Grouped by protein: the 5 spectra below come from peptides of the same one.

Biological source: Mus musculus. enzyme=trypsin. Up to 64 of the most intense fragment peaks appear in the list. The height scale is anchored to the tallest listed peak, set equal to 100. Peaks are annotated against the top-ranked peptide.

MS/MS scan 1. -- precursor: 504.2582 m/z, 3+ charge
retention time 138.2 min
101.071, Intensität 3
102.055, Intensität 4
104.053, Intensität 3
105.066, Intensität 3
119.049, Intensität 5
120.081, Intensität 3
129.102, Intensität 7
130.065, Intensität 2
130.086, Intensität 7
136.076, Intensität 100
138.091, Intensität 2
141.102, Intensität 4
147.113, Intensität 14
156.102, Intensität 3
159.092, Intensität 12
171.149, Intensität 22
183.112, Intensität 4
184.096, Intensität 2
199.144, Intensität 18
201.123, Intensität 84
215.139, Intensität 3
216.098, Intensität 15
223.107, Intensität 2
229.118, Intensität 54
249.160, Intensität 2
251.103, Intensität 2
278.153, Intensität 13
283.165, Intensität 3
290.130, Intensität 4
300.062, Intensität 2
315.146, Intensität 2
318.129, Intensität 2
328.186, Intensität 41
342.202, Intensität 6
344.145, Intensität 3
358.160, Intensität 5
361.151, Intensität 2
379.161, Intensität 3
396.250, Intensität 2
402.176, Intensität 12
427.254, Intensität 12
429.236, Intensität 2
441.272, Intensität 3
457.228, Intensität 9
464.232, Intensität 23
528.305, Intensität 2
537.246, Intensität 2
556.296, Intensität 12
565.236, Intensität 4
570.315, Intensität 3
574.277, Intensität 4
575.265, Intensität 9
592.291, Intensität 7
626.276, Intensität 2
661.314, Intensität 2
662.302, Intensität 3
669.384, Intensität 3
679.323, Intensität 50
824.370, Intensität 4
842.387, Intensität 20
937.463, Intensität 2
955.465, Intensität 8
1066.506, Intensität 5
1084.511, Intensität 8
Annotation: y1 +K 147.113 | y2 +M 278.153 | y3 +W 464.232 | y4 +Q 592.291 | y5 +S 679.323 | y6 +Y 842.387 | y7 +L 955.465 | y8 +E 1084.511 | b2 +DL 229.118 | b3 +V 328.186 | b4 +V 427.254 | b5 +E 556.296 | b6 +L 669.384 | y1-H2O 129.102 | y1-NH3 130.086 | y4-H2O 574.277 | y4-NH3 575.265 | y5-H2O 661.314 | y5-NH3 662.302 | y6-H2O 824.370 | y7-H2O 937.463 | y8-H2O 1066.506 | a2 201.123 | a5 528.305 | int VV-CO 171.149 | int VV 199.144 | int SQ 216.098 | int YS-CO 223.107 | int YS 251.103 | int WM-CO 290.130 | int QW 315.146 | int WM 318.129 | int VEL 342.202 | int YSQ-H2O 361.151 | int YSQ 379.161 | int SQW 402.176 | int LVVE 441.272 | int YSQW 565.236 | imm(Q) 101.071 | imm(E) 102.055 | imm(M) 104.053 | imm(Y) 136.076 | imm(W) 159.092
Proposed peptides:
#1 DLVVELYSQWMK [0.99]

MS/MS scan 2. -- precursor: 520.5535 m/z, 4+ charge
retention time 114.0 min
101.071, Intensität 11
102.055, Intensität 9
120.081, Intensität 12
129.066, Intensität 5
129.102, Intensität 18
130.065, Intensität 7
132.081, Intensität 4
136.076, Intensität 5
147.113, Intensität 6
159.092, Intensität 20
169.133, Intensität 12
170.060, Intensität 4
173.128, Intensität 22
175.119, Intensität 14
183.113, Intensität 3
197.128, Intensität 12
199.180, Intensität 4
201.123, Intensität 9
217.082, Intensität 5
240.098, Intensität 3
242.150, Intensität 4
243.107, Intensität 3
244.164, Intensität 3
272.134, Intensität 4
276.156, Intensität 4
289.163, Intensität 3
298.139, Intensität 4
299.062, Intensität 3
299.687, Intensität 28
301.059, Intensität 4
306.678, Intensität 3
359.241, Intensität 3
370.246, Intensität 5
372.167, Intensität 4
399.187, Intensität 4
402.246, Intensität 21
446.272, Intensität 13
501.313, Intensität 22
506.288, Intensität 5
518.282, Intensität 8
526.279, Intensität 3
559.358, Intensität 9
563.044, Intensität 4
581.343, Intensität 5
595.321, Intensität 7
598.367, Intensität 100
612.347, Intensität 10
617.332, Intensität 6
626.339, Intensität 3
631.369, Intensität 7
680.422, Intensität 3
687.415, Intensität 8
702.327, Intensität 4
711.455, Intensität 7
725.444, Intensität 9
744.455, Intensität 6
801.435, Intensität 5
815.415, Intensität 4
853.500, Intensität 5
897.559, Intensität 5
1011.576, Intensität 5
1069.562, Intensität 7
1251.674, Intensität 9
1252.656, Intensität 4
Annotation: y1 +R 175.119 | y2 +N 289.163 | y3 +I 402.246 | y4 +V 501.313 | y5 +P 598.367 | y5^2 299.687 | y6 +I 711.455 | y8 +SV 897.559 | b3 +KLQ 370.246 | b5 +NQ 612.347 | b5^2 306.678 | b7 +LQ 853.500 | b9 +TD 1069.562 | y2-NH3 272.134 | y5-NH3 581.343 | b5-NH3 595.321 | b9-H2O^2 526.279 | b11-H2O 1251.674 | b11-NH3 1252.656 | b11-H2O^2 626.339 | int PV-CO 169.133 | int LS-CO 173.128 | int LS-H2O 183.113 | int PV 197.128 | int LS 201.123 | int TD 217.082 | int LQ 242.150 | int QN 243.107 | imm(Q) 101.071
Proposed peptides:
#1 KLQNQLQTDLSVIPVINR [0.99]

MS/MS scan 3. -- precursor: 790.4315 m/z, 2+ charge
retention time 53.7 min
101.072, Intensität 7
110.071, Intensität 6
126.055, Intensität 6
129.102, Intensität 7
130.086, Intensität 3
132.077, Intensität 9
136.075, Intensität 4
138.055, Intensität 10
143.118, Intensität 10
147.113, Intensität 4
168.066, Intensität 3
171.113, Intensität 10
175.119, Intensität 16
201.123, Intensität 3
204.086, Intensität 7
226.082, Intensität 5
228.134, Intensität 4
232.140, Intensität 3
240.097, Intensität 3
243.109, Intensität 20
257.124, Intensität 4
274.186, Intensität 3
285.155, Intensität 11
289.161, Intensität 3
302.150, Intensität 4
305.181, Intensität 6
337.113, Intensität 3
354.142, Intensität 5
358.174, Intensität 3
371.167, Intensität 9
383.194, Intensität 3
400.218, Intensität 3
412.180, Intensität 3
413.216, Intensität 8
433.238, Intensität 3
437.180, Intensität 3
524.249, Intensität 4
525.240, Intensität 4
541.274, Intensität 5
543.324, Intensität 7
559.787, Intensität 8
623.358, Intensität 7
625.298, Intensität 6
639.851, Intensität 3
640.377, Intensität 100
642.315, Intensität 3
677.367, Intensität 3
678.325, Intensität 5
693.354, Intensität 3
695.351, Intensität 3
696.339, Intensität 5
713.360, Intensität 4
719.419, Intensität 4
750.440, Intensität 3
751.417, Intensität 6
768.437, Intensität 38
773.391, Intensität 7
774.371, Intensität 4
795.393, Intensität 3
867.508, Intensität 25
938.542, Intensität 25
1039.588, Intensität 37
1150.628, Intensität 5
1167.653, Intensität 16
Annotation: y1 +R 175.119 | y2 +V 274.186 | y5 +PAT 543.324 | y6 +P 640.377 | y7 +Q 768.437 | y8 +V 867.508 | y9 +A 938.542 | y10 +T 1039.588 | y11 +Q 1167.653 | b2 +AV 171.113 | b3 +N 285.155 | b4 +Q 413.216 | b5 +Q 541.274 | b6 +T 642.315 | b7 +A 713.360 | y6-NH3 623.358 | y7-NH3 751.417 | y11-NH3 1150.628 | y12-NH3^2 639.851 | b5-NH3 524.249 | b6-NH3 625.298 | b7-H2O 695.351 | b7-NH3 696.339 | b8-NH3 795.393 | a2 143.118 | int TV 201.123 | int VQ 228.134 | int NQ 243.109 | int QQ 257.124 | int QQT 358.174 | int NQQ 371.167 | int QTAV 400.218 | imm(Q) 101.072
Proposed peptides:
#1 AVNQQTAVQPPATVR [0.99]

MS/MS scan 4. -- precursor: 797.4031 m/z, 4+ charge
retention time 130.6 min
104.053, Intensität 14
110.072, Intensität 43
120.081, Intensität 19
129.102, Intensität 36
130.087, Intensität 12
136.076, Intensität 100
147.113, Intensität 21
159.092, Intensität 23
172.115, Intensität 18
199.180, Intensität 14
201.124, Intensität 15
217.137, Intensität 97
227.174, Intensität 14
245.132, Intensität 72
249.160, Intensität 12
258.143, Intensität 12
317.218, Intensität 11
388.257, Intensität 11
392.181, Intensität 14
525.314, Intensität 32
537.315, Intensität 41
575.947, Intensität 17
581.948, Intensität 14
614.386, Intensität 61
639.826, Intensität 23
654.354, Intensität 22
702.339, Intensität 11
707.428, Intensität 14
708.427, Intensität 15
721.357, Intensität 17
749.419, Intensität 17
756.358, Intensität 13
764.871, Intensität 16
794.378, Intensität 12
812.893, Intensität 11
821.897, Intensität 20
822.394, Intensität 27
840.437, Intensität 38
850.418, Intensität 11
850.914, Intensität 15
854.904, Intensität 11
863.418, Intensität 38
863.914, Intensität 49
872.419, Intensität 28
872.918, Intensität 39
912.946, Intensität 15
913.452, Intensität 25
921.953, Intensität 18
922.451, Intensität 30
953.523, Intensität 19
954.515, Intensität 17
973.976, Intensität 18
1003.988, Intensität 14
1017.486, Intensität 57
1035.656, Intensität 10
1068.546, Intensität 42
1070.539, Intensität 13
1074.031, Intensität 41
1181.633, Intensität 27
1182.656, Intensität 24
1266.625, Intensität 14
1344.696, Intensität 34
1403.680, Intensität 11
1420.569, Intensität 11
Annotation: y1 +K 147.113 | y3 +LQ 388.257 | y4 +H 525.314 | y5 +E 654.354 | y6 +W 840.437 | y7 +L 953.523 | y8 +D 1068.546 | y9 +L 1181.633 | y10 +Y 1344.696 | b7 749.419 | b11^2 639.826 | b12^2 +Y 721.357 | b13^2 +S 764.871 | b14^2 +N 821.897 | b15^2 +T 872.419 | b15^3 581.948 | b16^2 +V 921.953 | y1-H2O 129.102 | y1-NH3 130.087 | y2-NH3 258.143 | b13-NH3^2 756.358 | b14-H2O^2 812.893 | b15-H2O^2 863.418 | b15-NH3^2 863.914 | b16-H2O^2 912.946 | int LS 201.124 | int YLD 392.181 | imm(H) 110.072 | imm(Y) 136.076 | imm(W) 159.092 | b14^2 13C 822.394 | b15^2 13C 872.918 | b16-H2O^2 13C 913.452 | b16^2 13C 922.451
Proposed peptides:
#1 KGLSSYLHTYQYSNTVYLDLWEHLQK [0.99]

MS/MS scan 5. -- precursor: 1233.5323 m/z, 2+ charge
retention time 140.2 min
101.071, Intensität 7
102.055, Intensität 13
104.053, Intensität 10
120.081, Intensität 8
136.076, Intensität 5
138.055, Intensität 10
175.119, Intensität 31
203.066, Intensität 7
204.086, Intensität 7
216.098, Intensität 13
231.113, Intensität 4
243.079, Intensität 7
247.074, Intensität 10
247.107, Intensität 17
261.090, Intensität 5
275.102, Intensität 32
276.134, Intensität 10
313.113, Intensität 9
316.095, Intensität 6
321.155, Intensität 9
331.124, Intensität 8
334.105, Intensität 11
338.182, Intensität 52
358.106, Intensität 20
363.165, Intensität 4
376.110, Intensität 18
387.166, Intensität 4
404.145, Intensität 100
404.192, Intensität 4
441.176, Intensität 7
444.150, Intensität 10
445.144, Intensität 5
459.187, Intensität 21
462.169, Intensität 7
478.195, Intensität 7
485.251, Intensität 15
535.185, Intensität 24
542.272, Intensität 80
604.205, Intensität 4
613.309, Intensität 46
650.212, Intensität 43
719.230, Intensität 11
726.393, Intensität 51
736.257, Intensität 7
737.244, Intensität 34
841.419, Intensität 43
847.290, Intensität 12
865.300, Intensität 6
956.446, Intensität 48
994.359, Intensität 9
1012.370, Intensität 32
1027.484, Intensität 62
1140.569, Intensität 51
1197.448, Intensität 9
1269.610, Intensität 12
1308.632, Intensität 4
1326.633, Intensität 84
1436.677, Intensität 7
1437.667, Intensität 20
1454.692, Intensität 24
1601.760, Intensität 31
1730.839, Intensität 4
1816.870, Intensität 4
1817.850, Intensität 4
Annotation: y1 +R 175.119 | y2 +Y 338.182 | y3 +F 485.251 | y4 +G 542.272 | y5 +A 613.309 | y6 +L 726.393 | y7 +D 841.419 | y8 +D 956.446 | y9 +A 1027.484 | y10 +L 1140.569 | y11 +E 1269.610 | y12 +G 1326.633 | y13 +Q 1454.692 | y14 +F 1601.760 | b2 +(pyro)-QY 275.102 | b3 +E 404.145 | b4 +M 535.185 | b5 +D 650.212 | b6 +S 737.244 | b7 +Q 865.300 | b8 +F 1012.370 | b10 +QG 1197.448 | y2-NH3 321.155 | y12-H2O 1308.632 | y13-H2O 1436.677 | y13-NH3 1437.667 | b6-H2O 719.230 | b7-H2O 847.290 | b8-H2O 994.359 | a2 247.107 | int DS 203.066 | int SQ 216.098 | int EM-H2O 243.079 | int MD 247.074 | int EM 261.090 | int QF 276.134 | int DSQ-H2O 313.113 | int MDS-H2O 316.095 | int DSQ 331.124 | int MDS 334.105 | int SQF 363.165 | int QFQ 404.192 | int MDSQ 462.169 | int DSQF 478.195 | imm(Q) 101.071 | imm(E) 102.055 | imm(M) 104.053 | imm(F) 120.081 | imm(Y) 136.076
Proposed peptides:
#1 (pyro)-QYEMDSQFQGELADDLAGFYR [0.99]

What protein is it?
Aminopeptidase N (Anpep, P97449).

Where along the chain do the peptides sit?
QYEMDSQFQGELADDLAGFYR (175-195), KGLSSYLHTYQYSNTVYLDLWEHLQK (497-522), AVNQQTAVQPPATVR (523-537), KLQNQLQTDLSVIPVINR (640-657), DLVVELYSQWMK (769-780).

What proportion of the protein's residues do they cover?
covered=92; length=966 residues; coverage=10%